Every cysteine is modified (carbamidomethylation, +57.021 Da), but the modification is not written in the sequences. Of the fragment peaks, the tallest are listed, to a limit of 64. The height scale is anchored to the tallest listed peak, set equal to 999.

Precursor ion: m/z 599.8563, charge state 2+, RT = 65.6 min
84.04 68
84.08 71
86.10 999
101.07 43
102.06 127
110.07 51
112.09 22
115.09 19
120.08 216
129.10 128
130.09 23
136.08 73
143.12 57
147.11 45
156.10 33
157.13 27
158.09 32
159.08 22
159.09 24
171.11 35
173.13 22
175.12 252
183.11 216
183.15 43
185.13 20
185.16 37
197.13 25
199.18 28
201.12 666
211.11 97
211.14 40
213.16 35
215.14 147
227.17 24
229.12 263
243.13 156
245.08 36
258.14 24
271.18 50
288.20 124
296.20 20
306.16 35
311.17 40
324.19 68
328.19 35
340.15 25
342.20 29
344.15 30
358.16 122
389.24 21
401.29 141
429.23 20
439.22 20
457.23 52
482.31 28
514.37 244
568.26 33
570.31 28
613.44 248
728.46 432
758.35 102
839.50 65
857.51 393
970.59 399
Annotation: 175.12 is y(1) +R, 288.20 is y(2) +L, 401.29 is y(3) +I, 514.37 is y(4) +L, 613.44 is y(5) +V, 728.46 is y(6) +D, 857.51 is y(7) +E, 970.59 is y(8) +L, 229.12 is b(2) +EV, 342.20 is b(3) +L, 158.09 is y(1)-NH3, 271.18 is y(2)-NH3, 839.50 is y(7)-H2O, 211.11 is b(2)-H2O, 324.19 is b(3)-H2O, 568.26 is b(5)-H2O, 102.06 is a(1), 201.12 is a(2), 185.16 is VL-CO internal, 199.18 is LI-CO internal, 213.16 is VL internal, 215.14 is LE-CO internal, 227.17 is LI internal, 243.13 is LE internal, 245.08 is ED internal, 328.19 is DVL internal, 340.15 is LED-H2O internal, 344.15 is EDV internal, 358.16 is LED internal, 457.23 is VLED internal, 84.04 is Imm-E-H2O, 86.10 is Imm-L/I, 112.09 is Imm-R-NH3
Call: EVLEDVLILR, probability 99%
Chemical formula: C54H95N13O17
Error: +1.0 ppm
Explained intensity: 78%
From protein: Rho-GAP domain-containing protein (PTTT1_LOCUS26873, A0A8J9TEA1)
Taxon: Phaeodactylum tricornutum

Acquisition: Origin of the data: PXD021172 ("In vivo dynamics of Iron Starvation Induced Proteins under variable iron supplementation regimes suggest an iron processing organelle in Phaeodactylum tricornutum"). This sample is of Phaeodactylum tricornutum origin. Sample details: material: cells. The proteins were cleaved with trypsin. For these measurements the instrument was Q Exactive Plus.